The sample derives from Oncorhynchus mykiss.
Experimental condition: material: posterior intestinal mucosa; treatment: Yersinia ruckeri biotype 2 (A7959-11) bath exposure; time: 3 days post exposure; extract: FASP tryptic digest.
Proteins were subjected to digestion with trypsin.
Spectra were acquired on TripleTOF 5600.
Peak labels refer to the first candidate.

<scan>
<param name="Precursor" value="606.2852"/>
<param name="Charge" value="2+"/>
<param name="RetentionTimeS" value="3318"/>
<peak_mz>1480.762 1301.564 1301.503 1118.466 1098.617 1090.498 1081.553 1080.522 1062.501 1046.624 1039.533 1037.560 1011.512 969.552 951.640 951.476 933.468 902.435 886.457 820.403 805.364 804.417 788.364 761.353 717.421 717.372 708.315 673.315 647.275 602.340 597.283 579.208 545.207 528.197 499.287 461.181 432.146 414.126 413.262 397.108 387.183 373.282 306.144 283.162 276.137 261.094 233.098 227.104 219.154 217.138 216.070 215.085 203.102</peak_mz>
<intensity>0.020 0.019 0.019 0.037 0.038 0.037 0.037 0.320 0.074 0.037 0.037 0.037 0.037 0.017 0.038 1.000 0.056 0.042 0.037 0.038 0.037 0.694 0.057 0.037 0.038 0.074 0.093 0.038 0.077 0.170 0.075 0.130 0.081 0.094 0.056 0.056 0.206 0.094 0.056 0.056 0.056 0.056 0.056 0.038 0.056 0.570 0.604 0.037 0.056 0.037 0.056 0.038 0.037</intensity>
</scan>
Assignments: y3 +LLK at 373.282, y5 +ND at 602.340, y6 +D at 717.372, y7 +S at 804.417, y8 +F at 951.476, y9 +E at 1080.522, b2 +ME at 261.094, y8-H2O at 933.468, y9-H2O at 1062.501, a2 at 233.098, p-H2O++ at 597.283
Putative peptide: MEFSDNDLLK
Certainty: firm
Modified residues: none
Formula: C52H82N12O19S
Calculated mass: 1210.5540 Da
Precursor error: +1.5 ppm
Share of listed intensity explained: 63%
Residues the ladder does not order: N6-D7, L8-K10